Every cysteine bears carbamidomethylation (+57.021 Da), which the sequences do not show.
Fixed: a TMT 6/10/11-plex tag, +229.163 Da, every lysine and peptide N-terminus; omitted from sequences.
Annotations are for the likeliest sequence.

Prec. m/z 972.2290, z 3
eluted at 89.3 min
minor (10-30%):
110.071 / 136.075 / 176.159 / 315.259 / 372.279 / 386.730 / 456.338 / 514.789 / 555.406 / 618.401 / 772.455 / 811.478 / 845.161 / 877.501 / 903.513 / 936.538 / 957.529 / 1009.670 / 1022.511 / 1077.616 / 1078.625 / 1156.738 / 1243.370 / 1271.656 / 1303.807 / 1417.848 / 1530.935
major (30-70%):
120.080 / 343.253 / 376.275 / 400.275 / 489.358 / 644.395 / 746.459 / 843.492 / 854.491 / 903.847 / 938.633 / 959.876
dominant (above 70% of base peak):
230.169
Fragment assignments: cleaved tag 230.169; b2 400.275; immonium F 120.080; y6 938.633; b6 843.492; b4 644.395; b10 1271.656; y10 1417.848; b5 772.455; y8 1156.738; y7 1009.670; a2 372.279; b7 957.529; y9 1303.807; y11 1530.935
Best match: GLPFQANAQDIINFFAPLKPVR (secure, 98%)
Molecular formula: C132[13C]8H218N32[15N]2O33
Monoisotopic mass: 2913.6635 Da
Precursor mass error: +0.6 ppm
Share of listed intensity explained: 43%
Cleavages seen: 12 of 21
Source protein: G-rich sequence factor 1 (Grsf1, Q8C5Q4)
Position in protein: 406-427
Stretches of unproven order: G1-L2, P3-F4, A8-D10, P17-R22
Apparently also in the isolation window: ILVVADNNKDGKISFEEFVSLMQELK, charge 4, m/z 971.56; its peaks: y1 376.275; b2 456.338; y2 489.358; b3 555.406; y3 618.401; y4 746.459; y5 877.501; y7 1077.616

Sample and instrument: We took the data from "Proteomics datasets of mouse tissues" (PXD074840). Taxonomy: Mus musculus. Sample details: strain: C57BL/6N; sex: male and female mixed in TMT set. Enzymatic digestion was performed using trypsin. How were the spectra acquired? On Orbitrap Exploris 240, using HCD.